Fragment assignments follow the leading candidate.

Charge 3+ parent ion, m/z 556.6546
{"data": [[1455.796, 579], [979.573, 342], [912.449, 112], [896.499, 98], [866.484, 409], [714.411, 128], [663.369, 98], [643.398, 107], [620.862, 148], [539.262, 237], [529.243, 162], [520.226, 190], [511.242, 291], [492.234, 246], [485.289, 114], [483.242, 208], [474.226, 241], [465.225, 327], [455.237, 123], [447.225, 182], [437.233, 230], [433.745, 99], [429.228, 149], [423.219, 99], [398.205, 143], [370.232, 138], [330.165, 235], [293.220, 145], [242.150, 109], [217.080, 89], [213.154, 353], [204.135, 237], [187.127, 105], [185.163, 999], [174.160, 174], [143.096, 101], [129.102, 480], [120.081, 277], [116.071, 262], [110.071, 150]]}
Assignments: 204.135 (y2 +GK), 866.484 (y8), 433.745 (y8^2+), 979.573 (y9 +L), 1455.796 (y13), 129.102 (y1-H2O), 185.163 (a2), 330.165 (int(LTD)), 110.071 (imm H), 120.081 (imm F)
Putative peptide: VLTDLFLHNAINLGK
Est. probability: 90%
PTMs: none
Theoretical neutral mass: 1666.9406 Da
Intensity explained: 43%
Cleavages seen: 4 of 14
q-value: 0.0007
Observed mass: 1666.942 Da
Order not fixed by the main ion series: V1-L2, T3-F6, H8-L13, G14-K15

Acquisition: Digest: trypsin.